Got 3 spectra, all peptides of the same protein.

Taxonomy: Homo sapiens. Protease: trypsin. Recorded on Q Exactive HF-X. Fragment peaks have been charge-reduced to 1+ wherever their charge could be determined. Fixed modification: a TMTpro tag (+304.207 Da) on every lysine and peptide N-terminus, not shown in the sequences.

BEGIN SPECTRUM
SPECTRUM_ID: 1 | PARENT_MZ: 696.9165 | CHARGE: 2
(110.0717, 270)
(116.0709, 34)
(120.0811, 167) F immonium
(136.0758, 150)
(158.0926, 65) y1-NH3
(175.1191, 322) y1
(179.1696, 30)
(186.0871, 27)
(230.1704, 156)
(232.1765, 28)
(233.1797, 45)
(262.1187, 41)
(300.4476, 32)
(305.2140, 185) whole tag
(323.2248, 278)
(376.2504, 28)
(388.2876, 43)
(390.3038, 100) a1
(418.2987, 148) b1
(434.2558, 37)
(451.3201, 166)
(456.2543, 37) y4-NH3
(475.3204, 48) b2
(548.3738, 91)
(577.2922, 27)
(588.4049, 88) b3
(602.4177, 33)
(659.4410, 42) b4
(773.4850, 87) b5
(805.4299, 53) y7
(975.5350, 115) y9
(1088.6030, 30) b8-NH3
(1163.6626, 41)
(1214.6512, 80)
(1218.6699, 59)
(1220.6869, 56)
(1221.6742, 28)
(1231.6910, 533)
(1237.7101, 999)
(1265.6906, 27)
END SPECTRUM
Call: LGLANFNAIR (prob. 99%)

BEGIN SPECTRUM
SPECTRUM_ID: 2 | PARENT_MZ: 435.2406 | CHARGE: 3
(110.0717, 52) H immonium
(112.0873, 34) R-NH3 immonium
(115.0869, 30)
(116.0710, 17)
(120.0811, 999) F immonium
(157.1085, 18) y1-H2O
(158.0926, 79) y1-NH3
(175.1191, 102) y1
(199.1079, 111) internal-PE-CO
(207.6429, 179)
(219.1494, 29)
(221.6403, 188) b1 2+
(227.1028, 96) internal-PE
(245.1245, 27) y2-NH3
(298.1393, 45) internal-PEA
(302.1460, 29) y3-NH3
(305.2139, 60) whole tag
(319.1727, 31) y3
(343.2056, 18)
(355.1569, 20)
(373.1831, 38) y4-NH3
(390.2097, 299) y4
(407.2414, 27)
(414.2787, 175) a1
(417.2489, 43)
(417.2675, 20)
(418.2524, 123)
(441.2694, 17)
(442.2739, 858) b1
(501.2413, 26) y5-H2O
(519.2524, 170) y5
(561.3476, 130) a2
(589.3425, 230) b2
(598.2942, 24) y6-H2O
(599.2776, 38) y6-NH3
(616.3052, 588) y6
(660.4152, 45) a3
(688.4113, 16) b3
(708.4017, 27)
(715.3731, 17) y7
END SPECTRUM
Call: HFVPEAGSR (prob. 99%)

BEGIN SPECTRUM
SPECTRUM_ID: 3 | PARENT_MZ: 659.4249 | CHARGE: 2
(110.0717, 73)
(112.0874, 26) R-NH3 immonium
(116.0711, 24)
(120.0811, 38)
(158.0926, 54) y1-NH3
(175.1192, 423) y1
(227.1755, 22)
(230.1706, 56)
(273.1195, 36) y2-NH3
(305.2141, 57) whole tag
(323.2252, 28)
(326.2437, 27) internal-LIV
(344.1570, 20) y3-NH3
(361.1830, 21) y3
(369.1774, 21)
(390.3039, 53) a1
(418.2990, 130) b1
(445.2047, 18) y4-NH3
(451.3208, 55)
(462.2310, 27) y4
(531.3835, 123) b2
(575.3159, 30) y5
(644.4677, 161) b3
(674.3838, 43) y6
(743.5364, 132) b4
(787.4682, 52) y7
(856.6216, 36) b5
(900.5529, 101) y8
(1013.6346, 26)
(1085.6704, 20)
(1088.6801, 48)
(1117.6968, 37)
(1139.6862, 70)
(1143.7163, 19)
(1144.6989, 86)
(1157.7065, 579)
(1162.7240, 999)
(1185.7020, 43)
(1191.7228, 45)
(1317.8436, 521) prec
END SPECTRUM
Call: LLIVLTADR (prob. 99%)

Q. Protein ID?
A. Collagen alpha-3(VI) chain (COL6A3, P12111).